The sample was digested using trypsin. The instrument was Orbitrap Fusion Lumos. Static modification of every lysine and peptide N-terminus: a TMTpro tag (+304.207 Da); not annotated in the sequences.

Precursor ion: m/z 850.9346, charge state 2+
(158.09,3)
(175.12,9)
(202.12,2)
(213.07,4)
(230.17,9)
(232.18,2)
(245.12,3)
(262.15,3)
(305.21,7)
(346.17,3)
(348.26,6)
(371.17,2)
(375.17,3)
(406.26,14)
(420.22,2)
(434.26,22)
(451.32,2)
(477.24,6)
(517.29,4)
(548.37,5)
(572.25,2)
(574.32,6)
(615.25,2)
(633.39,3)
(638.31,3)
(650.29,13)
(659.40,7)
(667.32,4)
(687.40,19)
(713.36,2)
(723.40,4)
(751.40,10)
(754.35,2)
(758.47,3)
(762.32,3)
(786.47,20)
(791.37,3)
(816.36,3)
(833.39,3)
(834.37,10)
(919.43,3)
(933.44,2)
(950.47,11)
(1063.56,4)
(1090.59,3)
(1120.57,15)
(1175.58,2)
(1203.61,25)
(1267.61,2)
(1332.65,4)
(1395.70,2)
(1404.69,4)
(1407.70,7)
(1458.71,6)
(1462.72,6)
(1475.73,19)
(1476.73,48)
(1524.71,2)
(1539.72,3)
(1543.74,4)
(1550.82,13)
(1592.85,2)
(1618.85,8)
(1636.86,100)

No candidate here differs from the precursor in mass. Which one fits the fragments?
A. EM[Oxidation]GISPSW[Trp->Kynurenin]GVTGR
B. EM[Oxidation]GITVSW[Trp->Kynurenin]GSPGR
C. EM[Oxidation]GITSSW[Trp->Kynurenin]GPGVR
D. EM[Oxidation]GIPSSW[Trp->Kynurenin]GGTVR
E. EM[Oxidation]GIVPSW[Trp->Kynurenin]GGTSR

Option E, EM[Oxidation]GIVPSW[Trp->Kynurenin]GGTSR.

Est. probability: 0.90
Peak identities:
158.09,y1-NH3
175.12,y1
245.12,y2-NH3
262.15,y2
305.21,tag ion
346.17,y3-NH3
375.17,int. PSW[Trp->Kynurenin]
406.26,a1
420.22,y4
434.26,b1
477.24,y5
517.29,b2-CH4SO
574.32,b3-CH4SO
638.31,b3
650.29,y6-NH3
667.32,y6
687.40,b4-CH4SO
723.40,a4
751.40,b4
754.35,y7
786.47,b5-CH4SO
833.39,y8-H2O
834.37,y8-NH3
933.44,y9-NH3
950.47,y9
1063.56,y10
1120.57,y11
1203.61,y12-CH4SO
1267.61,y12